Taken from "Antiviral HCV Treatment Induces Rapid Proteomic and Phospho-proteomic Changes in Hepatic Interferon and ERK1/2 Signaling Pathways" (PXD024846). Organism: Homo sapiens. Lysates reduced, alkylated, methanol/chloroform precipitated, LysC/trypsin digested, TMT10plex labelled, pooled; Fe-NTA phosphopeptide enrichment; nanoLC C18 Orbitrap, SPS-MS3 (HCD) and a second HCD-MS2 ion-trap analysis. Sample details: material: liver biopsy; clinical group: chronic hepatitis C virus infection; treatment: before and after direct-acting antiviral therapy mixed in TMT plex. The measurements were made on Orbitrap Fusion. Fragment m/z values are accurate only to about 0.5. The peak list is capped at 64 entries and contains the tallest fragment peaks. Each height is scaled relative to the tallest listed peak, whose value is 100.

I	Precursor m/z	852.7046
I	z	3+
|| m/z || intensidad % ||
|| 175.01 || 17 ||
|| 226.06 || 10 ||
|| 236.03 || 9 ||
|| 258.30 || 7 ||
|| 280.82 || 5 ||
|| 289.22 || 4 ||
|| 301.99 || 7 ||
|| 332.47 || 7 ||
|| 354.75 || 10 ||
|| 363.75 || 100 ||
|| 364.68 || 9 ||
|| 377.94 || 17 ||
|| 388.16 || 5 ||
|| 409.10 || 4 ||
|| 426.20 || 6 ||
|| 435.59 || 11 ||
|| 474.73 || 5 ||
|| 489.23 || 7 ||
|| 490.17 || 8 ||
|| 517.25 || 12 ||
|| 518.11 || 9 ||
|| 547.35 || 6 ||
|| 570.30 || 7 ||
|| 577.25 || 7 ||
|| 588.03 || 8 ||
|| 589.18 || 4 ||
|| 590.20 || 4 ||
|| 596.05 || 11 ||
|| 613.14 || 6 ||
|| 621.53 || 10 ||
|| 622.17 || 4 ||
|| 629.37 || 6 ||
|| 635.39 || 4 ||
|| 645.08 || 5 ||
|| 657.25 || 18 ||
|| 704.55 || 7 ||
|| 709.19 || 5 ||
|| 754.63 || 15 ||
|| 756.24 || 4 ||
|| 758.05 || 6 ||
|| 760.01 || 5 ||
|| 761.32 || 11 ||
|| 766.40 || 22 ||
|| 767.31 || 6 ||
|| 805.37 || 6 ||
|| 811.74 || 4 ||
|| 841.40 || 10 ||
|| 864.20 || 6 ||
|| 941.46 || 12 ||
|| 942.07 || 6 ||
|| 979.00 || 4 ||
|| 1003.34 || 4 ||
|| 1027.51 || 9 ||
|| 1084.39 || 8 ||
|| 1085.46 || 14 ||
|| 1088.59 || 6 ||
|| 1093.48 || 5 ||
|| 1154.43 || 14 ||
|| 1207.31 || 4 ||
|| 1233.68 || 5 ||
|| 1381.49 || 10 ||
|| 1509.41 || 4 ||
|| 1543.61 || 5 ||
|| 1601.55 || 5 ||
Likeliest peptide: (tmt)-GTEAS(ph)PPQNNS(ph)GSSSPVFTFR 65%; (tmt)-GTEAS(ph)PPQNNSGSSS(ph)PVFTFR 25%
The peaks do not settle the modification site.
Species: Homo sapiens | Neutral mass: 2555.092 Da
Labelled peaks under the best match:
* 175.01 = y1
* 377.94 = b6-H3PO4++ or b5++
* 388.16 = b2
* 489.23 = a3
* 517.25 = b3
* 577.25 = y11-H3PO4++
* 657.25 = b5-H3PO4
* 756.24 = b12-H2O++
* 760.01 = b13-H3PO4++
* 766.40 = y6
* 767.31 = y6 isotope
* 1027.51 = y9
* 1084.39 = y10
* 1093.48 = b9-H3PO4